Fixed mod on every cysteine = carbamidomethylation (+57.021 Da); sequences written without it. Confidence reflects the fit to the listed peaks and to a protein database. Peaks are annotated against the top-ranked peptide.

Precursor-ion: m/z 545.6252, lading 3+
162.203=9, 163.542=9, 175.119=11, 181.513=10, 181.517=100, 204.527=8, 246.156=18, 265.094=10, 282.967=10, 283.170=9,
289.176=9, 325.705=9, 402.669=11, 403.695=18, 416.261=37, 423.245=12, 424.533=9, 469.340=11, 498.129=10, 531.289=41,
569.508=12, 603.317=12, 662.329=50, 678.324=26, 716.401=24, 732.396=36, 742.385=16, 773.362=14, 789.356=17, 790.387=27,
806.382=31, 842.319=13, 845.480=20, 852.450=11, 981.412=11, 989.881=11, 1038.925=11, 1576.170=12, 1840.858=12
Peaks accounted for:
* 175.119 = y1
* 246.156 = y2
* 416.261 = y4
* 423.245 = b7^2
* 531.289 = y5
* 662.329 = y6
* 732.396 = b6
* 773.362 = y7-17
* 790.387 = y7
* 845.480 = b7
Ranked matches:
- M(ox)KTELLIQMDGLAR: 0.70
- MKTELLIQM(ox)DGLAR: 0.30
Protein match: Katanin p60 ATPase-containing subunit A-like 2 (KATNAL2, A0A2K3DAW0); Location: 423-436; Species: Chlamydomonas reinhardtii; Precursor neutral mass: 1633.854 Da

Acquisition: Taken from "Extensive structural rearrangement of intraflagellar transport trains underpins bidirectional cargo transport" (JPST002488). organism=Chlamydomonas reinhardtii. Sample conditions: strain: CC-4422 (dhc1b-3, mt+); genotype: dhc1b-3 temperature-sensitive dynein-2 heavy chain mutant; material: cilia; treatment: 34 °C for 10 hours, in situ DSSO cross-linking; medium: Tris-acetate-phosphate (TAP); extract: DSSO cross-linked peptides, size exclusion chromatography fraction; fraction: SEC C4. For digestion, trypsin was used. Spectra were acquired on Orbitrap Eclipse.